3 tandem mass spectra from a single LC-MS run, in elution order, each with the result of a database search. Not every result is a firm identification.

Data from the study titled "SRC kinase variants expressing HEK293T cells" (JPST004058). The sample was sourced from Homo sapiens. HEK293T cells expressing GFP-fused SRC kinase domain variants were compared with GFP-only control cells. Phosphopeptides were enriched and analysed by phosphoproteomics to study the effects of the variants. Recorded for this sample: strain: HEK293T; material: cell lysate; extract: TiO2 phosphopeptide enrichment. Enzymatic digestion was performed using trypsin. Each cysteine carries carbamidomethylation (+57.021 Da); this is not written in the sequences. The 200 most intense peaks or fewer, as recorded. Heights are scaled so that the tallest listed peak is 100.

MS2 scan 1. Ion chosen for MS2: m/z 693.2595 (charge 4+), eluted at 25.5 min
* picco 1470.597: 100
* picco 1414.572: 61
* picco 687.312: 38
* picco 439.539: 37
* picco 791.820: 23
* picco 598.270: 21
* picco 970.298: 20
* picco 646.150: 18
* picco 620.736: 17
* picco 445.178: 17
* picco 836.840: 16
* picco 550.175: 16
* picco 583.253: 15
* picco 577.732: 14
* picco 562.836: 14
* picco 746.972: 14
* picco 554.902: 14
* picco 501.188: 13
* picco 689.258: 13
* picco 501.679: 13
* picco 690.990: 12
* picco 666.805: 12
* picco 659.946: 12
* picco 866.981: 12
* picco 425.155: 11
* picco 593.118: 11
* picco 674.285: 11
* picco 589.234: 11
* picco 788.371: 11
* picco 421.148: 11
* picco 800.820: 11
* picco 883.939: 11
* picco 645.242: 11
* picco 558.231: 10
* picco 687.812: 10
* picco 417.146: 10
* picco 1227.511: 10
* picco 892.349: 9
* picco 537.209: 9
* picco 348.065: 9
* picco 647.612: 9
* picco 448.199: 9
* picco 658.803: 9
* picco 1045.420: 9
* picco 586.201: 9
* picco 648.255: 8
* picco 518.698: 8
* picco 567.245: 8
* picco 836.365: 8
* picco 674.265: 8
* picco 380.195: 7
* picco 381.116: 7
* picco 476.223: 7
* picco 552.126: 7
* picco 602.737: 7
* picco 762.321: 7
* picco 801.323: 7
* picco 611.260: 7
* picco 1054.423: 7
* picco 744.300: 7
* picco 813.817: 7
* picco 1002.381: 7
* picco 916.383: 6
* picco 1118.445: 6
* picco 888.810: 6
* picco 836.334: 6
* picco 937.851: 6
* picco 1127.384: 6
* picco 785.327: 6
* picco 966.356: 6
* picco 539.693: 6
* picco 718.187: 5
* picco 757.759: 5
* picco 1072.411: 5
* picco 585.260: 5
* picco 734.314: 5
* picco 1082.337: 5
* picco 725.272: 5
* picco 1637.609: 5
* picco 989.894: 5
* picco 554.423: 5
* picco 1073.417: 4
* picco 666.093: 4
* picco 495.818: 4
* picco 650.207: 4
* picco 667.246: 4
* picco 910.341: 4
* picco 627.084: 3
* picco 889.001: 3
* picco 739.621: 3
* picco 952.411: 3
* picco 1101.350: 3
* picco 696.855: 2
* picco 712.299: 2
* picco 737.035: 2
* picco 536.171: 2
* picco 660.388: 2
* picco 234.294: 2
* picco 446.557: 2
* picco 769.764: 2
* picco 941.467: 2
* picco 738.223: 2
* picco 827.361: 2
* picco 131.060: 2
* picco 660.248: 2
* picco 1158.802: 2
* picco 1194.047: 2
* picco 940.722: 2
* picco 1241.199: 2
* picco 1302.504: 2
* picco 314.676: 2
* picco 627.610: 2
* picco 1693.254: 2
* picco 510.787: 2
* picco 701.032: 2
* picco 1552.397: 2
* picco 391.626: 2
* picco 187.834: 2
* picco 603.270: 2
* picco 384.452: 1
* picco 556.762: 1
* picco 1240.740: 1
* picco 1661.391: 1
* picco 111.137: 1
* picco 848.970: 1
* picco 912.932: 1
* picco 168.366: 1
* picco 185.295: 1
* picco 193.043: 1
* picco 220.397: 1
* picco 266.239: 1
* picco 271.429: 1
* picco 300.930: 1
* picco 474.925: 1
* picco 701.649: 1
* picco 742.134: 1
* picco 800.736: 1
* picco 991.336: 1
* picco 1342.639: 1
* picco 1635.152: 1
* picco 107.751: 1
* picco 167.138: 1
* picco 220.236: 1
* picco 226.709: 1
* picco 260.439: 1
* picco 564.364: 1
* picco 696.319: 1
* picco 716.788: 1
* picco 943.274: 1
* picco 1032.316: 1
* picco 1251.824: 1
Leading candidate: DGDEKT[+79.9663]DEEAEGPYSDNEMLT[+79.9663]HK, 50%; or DGDEKT[+79.9663]DEEAEGPYS[+79.9663]DNEMLTHK, 40%
Localization is not certain.
Peak identities, taking the likeliest candidate: {"501.188": "b9-H3PO4²⁺", "550.175": "b9²⁺", "577.732": "y9²⁺", "650.207": "b11²⁺", "658.803": "y11-H3PO4²⁺", "687.312": "y12-H3PO4²⁺", "687.812": "y12-H3PO4²⁺+i", "791.820": "y13-H2O²⁺", "800.820": "y13²⁺", "801.323": "y13²⁺+i", "836.334": "y14²⁺", "892.349": "y15-NH3²⁺", "916.383": "y16-H3PO4²⁺", "952.411": "y7", "970.298": "b8", "1072.411": "b10-H3PO4", "1073.417": "b10-H3PO4+i", "1082.337": "b9-NH3", "1414.572": "y11"}

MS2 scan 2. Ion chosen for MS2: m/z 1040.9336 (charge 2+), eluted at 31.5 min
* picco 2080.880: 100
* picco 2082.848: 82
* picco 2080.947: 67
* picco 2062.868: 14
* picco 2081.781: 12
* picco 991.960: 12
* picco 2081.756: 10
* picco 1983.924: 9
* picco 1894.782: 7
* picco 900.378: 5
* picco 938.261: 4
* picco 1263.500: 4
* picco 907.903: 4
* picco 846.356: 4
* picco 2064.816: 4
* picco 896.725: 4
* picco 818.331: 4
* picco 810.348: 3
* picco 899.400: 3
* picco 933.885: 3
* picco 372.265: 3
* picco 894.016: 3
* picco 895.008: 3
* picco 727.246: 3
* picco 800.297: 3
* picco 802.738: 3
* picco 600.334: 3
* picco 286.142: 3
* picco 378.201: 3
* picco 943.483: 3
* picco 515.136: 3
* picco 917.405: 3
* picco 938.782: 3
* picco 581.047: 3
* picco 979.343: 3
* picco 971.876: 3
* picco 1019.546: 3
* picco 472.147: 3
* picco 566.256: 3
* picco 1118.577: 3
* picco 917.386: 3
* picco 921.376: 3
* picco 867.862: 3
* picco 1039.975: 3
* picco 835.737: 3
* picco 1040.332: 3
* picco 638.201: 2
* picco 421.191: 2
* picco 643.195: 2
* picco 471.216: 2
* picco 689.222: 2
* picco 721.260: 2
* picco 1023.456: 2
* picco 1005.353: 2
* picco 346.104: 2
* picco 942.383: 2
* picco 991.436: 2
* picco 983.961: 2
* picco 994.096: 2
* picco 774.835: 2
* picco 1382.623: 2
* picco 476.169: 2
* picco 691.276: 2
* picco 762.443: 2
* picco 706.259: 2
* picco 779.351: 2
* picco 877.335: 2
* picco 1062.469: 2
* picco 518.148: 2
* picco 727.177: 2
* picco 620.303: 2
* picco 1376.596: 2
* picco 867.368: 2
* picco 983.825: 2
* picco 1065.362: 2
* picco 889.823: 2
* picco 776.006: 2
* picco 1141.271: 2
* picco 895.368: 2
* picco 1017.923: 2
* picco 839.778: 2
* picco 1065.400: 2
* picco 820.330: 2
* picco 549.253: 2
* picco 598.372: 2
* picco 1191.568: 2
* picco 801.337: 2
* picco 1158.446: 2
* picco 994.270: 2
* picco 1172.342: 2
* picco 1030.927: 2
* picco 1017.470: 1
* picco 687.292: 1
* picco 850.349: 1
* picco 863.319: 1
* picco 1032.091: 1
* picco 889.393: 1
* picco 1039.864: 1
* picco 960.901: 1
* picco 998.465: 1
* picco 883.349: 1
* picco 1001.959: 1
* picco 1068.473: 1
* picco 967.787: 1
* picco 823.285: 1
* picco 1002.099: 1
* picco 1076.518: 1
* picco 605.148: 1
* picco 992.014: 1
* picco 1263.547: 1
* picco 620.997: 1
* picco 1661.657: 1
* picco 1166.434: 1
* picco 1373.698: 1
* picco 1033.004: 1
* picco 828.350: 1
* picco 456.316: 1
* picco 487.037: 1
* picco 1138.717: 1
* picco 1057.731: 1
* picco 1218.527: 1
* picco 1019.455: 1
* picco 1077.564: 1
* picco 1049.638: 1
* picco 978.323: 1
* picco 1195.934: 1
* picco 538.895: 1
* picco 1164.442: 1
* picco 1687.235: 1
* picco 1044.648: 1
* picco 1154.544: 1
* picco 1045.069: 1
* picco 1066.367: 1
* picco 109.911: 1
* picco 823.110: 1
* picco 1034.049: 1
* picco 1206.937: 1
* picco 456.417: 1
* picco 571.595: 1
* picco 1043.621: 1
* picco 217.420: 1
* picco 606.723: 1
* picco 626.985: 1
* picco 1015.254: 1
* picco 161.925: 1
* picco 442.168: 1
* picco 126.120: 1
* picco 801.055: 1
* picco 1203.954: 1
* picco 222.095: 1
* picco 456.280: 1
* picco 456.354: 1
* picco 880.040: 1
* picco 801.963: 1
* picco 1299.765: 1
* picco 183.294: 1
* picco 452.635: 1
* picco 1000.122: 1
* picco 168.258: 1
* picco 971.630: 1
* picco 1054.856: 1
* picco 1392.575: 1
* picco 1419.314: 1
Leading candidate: TDMDNQIVVSDY[+79.9663]AQMDR, 60%; or TDMDNQIVVS[+79.9663]DYAQMDR, 30%
Localization is not certain.
Peak identities, taking the likeliest candidate: {"421.191": "y3", "549.253": "y4", "801.337": "y13-NH3²⁺", "818.331": "b7", "863.319": "y6", "867.368": "y14²⁺", "867.862": "y14²⁺+i", "899.400": "b8-H2O", "900.378": "b8-NH3", "917.405": "b8", "978.323": "y7", "998.465": "b9-H2O", "1065.362": "y8", "1066.367": "y8+i", "1164.442": "y9", "1218.527": "b11", "1263.500": "y10", "1376.596": "y11"}

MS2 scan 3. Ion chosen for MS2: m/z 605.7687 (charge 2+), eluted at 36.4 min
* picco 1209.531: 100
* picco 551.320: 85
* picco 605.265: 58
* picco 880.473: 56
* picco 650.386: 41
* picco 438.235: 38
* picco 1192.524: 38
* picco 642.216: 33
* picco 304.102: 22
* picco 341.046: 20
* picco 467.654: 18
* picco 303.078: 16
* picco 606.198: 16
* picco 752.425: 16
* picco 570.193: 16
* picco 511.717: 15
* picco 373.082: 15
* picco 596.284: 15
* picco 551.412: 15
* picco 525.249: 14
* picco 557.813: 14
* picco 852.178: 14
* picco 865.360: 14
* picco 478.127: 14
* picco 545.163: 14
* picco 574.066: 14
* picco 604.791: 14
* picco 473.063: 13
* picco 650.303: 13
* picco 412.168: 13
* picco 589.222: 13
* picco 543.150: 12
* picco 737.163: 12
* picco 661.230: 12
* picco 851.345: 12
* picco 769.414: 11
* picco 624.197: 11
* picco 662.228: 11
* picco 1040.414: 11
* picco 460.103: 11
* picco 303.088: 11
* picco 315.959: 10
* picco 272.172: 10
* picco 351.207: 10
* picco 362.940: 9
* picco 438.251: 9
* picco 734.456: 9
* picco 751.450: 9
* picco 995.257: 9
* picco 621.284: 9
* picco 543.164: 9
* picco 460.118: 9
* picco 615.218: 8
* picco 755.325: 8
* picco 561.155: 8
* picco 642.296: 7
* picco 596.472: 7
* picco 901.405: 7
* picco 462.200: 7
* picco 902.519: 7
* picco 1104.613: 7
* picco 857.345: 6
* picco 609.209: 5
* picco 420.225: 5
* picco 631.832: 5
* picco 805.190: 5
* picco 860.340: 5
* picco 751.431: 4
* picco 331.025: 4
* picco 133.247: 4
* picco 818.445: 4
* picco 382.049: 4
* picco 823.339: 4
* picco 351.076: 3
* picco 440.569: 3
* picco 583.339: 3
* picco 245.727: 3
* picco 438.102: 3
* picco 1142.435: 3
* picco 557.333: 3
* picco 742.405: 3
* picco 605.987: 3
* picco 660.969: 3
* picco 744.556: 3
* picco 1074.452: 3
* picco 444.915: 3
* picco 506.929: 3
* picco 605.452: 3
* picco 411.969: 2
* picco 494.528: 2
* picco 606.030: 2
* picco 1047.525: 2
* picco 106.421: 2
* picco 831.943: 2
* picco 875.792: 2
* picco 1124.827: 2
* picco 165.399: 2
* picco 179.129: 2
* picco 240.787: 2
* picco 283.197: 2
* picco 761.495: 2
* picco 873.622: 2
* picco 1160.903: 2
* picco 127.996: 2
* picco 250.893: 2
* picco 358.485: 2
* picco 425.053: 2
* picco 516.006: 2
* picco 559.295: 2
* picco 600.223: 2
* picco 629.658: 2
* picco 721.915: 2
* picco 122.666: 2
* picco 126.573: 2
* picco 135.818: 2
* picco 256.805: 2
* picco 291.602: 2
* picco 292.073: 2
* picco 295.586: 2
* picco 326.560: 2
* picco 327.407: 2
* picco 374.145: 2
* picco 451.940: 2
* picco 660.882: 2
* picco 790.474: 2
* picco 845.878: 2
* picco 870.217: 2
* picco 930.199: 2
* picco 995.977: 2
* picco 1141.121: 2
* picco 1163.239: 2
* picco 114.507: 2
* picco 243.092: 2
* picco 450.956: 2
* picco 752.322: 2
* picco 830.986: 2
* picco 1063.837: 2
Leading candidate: SY[+79.9663]ETVLSFGK, 85%
Peak identities: {"303.078": "a2", "351.207": "y3", "420.225": "y4-H2O", "438.235": "y4", "460.118": "b3", "543.150": "b4-H2O", "551.320": "y5", "561.155": "b4", "642.216": "b5-H2O", "650.386": "y6", "751.431": "y7", "860.340": "b7", "880.473": "y8"}